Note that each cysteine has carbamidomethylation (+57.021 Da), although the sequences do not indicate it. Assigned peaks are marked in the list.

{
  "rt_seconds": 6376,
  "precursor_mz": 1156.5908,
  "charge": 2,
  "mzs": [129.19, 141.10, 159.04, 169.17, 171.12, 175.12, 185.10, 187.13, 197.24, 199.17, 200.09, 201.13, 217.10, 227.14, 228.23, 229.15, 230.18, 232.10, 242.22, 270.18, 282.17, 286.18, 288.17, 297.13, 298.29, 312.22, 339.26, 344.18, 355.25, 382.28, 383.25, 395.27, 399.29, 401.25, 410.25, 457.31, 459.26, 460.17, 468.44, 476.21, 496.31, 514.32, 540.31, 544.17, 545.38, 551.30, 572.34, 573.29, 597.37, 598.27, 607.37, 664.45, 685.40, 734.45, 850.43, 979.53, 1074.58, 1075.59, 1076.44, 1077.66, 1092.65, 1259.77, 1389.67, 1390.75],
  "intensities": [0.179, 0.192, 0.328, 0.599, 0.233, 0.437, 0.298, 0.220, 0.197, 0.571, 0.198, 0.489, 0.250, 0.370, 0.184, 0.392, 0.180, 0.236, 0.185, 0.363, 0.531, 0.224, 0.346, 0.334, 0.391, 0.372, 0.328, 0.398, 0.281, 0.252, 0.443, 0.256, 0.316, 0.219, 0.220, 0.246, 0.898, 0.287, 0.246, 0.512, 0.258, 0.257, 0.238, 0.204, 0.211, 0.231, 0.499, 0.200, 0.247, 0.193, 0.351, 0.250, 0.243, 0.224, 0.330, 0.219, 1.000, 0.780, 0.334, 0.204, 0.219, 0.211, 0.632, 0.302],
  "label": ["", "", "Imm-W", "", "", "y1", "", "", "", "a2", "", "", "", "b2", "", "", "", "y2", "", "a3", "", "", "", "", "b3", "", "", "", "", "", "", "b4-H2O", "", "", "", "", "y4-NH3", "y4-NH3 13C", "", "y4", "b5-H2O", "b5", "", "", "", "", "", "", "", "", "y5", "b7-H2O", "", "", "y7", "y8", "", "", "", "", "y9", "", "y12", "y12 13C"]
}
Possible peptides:
- LIADTPAIGAPAEIEGWMPFGR [very high, 99%]
Modified residues: none
Chemical formula: C106H162N26O30S
Share of listed intensity explained: 35%
Bonds covered: 11 of 21
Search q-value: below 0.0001
Order not fixed by the main ion series: D4-T5, P6-A10, P11-E13, G16-W17, P19-F20

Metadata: In terms of species, the sample is from Mycolicibacterium smegmatis. The sample: material: whole cells; medium: Middlebrook 7H9; time: mid-exponential phase (OD600 0.8); genotype: wild type. For digestion, trypsin was used. Spectra were acquired on Orbitrap Fusion. The fragment scans are low resolution (about ±0.5 m/z).